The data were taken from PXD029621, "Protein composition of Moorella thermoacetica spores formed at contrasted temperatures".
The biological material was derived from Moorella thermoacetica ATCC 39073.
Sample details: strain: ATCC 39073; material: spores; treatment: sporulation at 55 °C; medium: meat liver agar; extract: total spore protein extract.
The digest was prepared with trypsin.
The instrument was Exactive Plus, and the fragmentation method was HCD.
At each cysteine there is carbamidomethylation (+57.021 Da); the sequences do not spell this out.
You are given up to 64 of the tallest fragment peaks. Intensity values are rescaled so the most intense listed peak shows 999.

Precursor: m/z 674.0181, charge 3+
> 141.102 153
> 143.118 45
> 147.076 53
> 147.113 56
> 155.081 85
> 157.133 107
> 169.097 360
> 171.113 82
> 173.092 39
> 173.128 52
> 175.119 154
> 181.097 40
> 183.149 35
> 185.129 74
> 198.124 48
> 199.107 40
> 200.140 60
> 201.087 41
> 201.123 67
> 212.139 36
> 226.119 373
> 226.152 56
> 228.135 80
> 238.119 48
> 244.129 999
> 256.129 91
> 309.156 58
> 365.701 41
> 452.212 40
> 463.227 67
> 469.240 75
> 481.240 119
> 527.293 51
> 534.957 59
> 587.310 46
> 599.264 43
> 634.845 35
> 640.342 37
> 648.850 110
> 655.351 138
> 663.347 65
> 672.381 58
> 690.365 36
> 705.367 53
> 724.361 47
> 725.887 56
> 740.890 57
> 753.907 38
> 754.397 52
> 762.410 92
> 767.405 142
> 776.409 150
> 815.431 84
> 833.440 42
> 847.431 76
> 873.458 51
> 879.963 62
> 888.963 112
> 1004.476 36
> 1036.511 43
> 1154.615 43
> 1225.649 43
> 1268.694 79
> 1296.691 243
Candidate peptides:
1. TPKPISSLKEEM[Oxidation]PEVYR [90%]
Mods: oxidation on M12 | Monoisotopic mass: 2019.0347 Da | Share of listed intensity explained: 10% | Backbone bonds with an ion: 4 of 16 | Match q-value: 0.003
Identified fragments: a2+ at 171.113, y1+ at 175.119, b2-H2O+ at 181.097, b2+ at 199.107, y5+ at 663.347, y14-CH4SO++ at 815.431, b15-NH3++ at 833.440, y14++ at 847.431